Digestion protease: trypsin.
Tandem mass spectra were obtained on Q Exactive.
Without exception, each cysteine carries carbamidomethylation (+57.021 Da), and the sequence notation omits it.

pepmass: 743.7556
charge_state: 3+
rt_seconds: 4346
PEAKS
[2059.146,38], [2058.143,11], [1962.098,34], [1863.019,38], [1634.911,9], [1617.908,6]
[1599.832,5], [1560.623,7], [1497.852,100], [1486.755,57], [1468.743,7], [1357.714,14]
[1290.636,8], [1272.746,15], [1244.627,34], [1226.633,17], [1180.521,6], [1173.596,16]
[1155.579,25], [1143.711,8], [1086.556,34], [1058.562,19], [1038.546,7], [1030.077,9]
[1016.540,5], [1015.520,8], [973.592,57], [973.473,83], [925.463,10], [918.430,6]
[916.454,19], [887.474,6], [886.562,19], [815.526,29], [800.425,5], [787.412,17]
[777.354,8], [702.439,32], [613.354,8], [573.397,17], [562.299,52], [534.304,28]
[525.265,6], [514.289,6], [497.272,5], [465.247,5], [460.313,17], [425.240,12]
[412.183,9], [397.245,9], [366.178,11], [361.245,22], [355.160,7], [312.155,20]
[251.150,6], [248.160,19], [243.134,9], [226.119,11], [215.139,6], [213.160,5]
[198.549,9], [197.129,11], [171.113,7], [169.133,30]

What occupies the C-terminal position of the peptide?
Lysine (K).

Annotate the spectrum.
[(169.13, "int(PV-28)"), (171.11, "b2"), (197.13, "int(PV)"), (213.16, "int(IV)"), (215.14, "int(LT)"), (226.12, "int(PQ)"), (243.13, "int(LE)"), (248.16, "y2"), (251.15, "int(IH)"), (312.16, "int(PVD)"), (355.16, "int(PQE)"), (361.25, "y3"), (366.18, "int(DIH)"), (412.18, "int(PQEG)"), (425.24, "int(IPVD)"), (460.31, "y4"), (465.25, "int(VDIH)"), (525.27, "int(PQEGI)"), (562.30, "int(PVDIH)"), (573.40, "y5"), (702.44, "y6"), (815.53, "y7"), (886.56, "y8"), (973.59, "y9"), (1030.08, "y19^2"), (1058.56, "a10"), (1086.56, "b10"), (1272.75, "y12"), (1497.85, "y14"), (1634.91, "y15"), (1863.02, "y17"), (1962.10, "y18"), (2059.15, "y19")]

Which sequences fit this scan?
GIPVDIHPQEGISALEIVLTK
Conf.: very high